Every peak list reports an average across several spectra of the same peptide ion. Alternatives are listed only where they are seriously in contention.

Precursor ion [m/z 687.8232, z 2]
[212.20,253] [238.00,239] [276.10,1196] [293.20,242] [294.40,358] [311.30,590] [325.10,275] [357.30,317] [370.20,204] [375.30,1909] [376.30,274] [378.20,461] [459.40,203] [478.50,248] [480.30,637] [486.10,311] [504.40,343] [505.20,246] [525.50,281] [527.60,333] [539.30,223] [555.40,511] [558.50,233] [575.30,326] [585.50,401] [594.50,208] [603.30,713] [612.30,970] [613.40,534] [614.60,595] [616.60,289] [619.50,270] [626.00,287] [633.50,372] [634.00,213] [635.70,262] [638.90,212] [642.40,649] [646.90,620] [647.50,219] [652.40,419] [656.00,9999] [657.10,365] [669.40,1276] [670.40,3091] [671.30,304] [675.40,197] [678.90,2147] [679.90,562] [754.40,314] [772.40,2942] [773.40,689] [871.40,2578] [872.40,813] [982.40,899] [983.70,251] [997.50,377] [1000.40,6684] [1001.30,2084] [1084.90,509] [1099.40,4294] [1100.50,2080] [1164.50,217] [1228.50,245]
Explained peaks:
378.20  y4
612.30  y6 +SF
772.40  y7 +C[Carbamidomethyl]
871.40  y8 +V
1000.40  y9 +E
1099.40  y10 +V
276.10  b2 +M[Oxidation]K
375.30  b3 +V
603.30  b5 +EV
997.50  b8 +C[Carbamidomethyl]SF
1228.50  b11 +SGS
754.40  y7-H2O
982.40  y9-H2O
357.30  b3-H2O
575.30  a5
678.90  prec-H2O^2
376.30  b3 iso1
773.40  y7 iso1
872.40  y8 iso1
1001.30  y9 iso1
1100.50  y10 iso1
Rank 1: M[Oxidation]KVEVC[Carbamidomethyl]SFSGSK - high, 99%
Modifications: oxidation on M1 and carbamidomethylation on C6; Bonds covered: 7 of 11; Stretches of unproven order: M1-K2, S7-F8, S9-S11

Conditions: Sample: Schizosaccharomyces pombe. Fragmentation technique: CID. Fragment m/z values are accurate only to about 0.5.